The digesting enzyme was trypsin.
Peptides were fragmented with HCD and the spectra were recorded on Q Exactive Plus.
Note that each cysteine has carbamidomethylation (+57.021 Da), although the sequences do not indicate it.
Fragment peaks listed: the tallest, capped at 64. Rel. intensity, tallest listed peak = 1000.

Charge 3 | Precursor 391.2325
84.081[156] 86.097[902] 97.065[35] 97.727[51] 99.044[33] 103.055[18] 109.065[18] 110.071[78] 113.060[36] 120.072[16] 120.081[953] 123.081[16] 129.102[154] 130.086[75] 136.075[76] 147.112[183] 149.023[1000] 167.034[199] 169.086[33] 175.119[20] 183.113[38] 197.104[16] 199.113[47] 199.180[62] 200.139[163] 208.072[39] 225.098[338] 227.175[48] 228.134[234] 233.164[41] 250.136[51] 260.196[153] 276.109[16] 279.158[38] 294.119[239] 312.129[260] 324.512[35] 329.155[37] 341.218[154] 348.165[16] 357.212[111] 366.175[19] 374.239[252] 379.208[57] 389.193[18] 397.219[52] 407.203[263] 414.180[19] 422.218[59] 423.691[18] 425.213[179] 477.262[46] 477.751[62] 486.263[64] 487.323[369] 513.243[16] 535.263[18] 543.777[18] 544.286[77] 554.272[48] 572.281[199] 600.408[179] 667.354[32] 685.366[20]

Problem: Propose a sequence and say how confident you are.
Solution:
* SHSIFLINIK | confident

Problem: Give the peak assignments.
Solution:
mz,ion
120.081,immonium F
86.097,immonium L/I
487.323,y(4)
225.098,b(2)
407.203,b(4)-18
312.129,b(3)
374.239,y(3)
294.119,b(3)-18
228.134,int. IN
572.281,b(5)
147.112,y(1)
425.213,b(4)
600.408,y(5)
200.139,int. IN-28
84.081,immonium K-17
341.218,int. LIN
129.102,y(1)-18
260.196,y(2)
357.212,y(3)-17
110.071,immonium H
544.286,a(5)
130.086,y(1)-17
199.180,int. LI-28
397.219,a(4)
227.175,int. LI
554.272,b(5)-18
667.354,b(6)-18
685.366,b(6)
197.104,a(2)

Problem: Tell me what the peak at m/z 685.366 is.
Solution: It is b(6) at m/z 685.366: the first 6 residues (SHSIFL), charge 1+.

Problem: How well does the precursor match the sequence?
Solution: Theoretical m/z 391.2326; mass error -0.4 ppm.